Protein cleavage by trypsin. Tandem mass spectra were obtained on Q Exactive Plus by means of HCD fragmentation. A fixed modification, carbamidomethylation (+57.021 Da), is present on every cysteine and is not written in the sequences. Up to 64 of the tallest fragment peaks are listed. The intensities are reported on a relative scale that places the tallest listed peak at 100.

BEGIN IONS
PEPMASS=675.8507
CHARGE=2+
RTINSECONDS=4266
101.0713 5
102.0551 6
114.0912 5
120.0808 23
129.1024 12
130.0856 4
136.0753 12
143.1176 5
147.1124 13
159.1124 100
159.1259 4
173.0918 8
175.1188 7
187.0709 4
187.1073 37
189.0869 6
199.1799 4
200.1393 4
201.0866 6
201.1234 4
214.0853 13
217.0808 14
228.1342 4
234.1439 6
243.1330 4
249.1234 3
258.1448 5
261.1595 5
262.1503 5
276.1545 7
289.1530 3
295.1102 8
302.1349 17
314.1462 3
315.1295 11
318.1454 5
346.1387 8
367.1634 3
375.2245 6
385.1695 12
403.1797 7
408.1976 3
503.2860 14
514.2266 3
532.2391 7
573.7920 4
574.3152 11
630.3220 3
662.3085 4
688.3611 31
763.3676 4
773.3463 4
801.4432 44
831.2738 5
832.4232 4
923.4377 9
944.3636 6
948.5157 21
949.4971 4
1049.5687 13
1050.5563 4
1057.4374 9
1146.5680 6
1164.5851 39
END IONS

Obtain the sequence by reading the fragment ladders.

Precursor: m/z 675.8507; charge: 2+; neutral mass: 1349.687 Da.

The y ions, taken from the C-terminus, build up from water plus a proton (19.018):
y1 147.1124: +128.0946 = K
y2 276.1545: +129.0421 = E
y3 375.2245: +99.0700 = V
y(n) 503.2860: +128.0615 = perhaps Q, or A + G (order unknown)
y(n) 574.3152: +71.0292 = A
y(n) 688.3611: +114.0459 = N
y(n) 801.4432: +113.0821 = L/I
y(n) 948.5157: +147.0725 = F
y(n) 1049.5687: +101.0530 = T
y(n) 1164.5851: +115.0164 = D
Step from the last y ion to MH+: 186.11 = perhaps S + V (order unknown)

b series from the N-terminal end, starting value H+ (1.007):
b2 187.1073: +186.1000 = perhaps S + V (order unknown)
b3 302.1349: +115.0276 = D
b4 403.1797: +101.0448 = T

That gives [186.1000 Da]DTFLNA[128.0615 Da]VEK; these steps do not settle the rest. L is written for L/I.

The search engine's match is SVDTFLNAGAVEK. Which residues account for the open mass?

SV weighs 186.100, for the gap of 186.1000.
GA weighs 128.059, for the gap of 128.0615.
Calculated mass 1349.683 Da; observed 1349.687 Da.

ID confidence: high, 99%
Matched peaks:
mz,ion
147.1124,y1 +K
276.1545,y2 +E
375.2245,y3 +V
503.2860,y5 +GA
574.3152,y6 +A
688.3611,y7 +N
801.4432,y8 +L
948.5157,y9 +F
1049.5687,y10 +T
1164.5851,y11 +D
187.1073,b2 +SV
302.1349,b3 +D
403.1797,b4 +T
129.1024,y1-H2O
130.0856,y1-NH3
258.1448,y2-H2O
1146.5680,y11-H2O
573.7920,y11-H2O 2+
385.1695,b4-H2O
532.2391,b5-H2O
159.1124,a2
189.0869,internal DT-CO
200.1393,internal LN-CO
217.0808,internal DT
228.1342,internal LN
249.1234,internal TF
261.1595,internal FL
314.1462,internal NAGA
102.0551,imm E
120.0808,imm F